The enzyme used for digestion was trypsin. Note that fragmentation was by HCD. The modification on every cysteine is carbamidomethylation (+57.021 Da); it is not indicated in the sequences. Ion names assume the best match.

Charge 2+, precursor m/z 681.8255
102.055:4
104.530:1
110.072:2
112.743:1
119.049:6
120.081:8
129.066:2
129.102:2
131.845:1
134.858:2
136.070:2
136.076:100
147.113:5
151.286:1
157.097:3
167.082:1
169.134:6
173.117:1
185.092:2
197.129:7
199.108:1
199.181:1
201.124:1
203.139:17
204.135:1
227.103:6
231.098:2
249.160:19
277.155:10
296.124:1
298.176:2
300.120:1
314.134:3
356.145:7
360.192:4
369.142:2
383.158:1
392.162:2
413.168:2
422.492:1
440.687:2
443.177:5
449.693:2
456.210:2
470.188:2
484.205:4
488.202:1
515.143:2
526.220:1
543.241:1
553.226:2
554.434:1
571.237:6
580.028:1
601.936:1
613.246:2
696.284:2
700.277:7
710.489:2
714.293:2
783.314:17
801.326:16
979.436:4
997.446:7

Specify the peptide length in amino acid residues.
Residue count: 13.

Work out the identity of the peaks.
203.14 [y2], 185.09 [b2], 314.13 [b3], 443.18 [b4], 571.24 [b6], 700.28 [b7], 801.33 [b8], 997.45 [b10], 167.08 [b2-18], 296.12 [b3-18], 553.23 [b6-18], 783.31 [b8-18], 979.44 [b10-18], 157.10 [a2], 543.24 [a6], 129.07 [internal GA], 169.13 [internal PV-28], 197.13 [internal PV], 199.11 [internal TP], 227.10 [internal PE], 231.10 [internal ET], 249.16 [internal YL-28], 277.16 [internal YL], 298.18 [internal TPV], 356.15 [internal PEE], 360.19 [internal PVY], 413.17 [internal PEEG], 484.21 [internal PEEGA], 613.25 [internal PEEGAE], 102.06 [imm(E)], 136.08 [imm(Y)]

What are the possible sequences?
SPEEGAETPVYLA
Match probability: 99%

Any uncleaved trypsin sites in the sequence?
None were missed.